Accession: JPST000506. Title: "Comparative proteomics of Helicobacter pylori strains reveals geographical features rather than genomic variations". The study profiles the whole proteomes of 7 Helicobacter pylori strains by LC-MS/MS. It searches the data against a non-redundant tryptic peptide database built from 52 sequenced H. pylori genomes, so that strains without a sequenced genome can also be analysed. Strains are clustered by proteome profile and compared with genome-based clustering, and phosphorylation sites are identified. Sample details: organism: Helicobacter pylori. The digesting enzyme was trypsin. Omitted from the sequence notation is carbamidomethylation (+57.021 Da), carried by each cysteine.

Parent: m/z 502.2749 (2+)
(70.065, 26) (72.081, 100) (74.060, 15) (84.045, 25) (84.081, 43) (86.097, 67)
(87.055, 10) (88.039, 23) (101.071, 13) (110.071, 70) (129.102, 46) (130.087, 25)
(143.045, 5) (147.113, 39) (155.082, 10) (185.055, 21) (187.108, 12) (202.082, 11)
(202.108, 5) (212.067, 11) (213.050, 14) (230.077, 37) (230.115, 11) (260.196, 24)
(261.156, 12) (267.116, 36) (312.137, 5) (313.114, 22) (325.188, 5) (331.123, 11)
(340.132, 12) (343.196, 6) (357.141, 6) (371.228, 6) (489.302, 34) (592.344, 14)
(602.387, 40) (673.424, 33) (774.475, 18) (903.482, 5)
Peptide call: DNTALTQIK
Est. probability: 99%
Modifications: none
Chemical formula: C42H74N12O16
Precursor mass error: +0.7 ppm
Explained intensity: 63%
Backbone bonds with an ion: 6 of 8
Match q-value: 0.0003
Observed mass: 1002.535 Da
Peaks accounted for: 74.060 imm(T), 84.045 imm(Q-NH3), 84.081 imm(K-NH3), 86.097 imm(L/I), 87.055 imm(N), 88.039 a1, 101.071 imm(Q), 129.102 y1-H2O, 130.087 y1-NH3, 147.113 y1, 202.082 a2, 212.067 b2-H2O, 213.050 b2-NH3, 230.077 b2, 230.115 TQ internal, 260.196 y2, 313.114 b3-H2O, 325.188 LTQ-H2O internal, 331.123 b3, 343.196 LTQ internal, 371.228 y3-NH3, 489.302 y4, 602.387 y5, 673.424 y6, 774.475 y7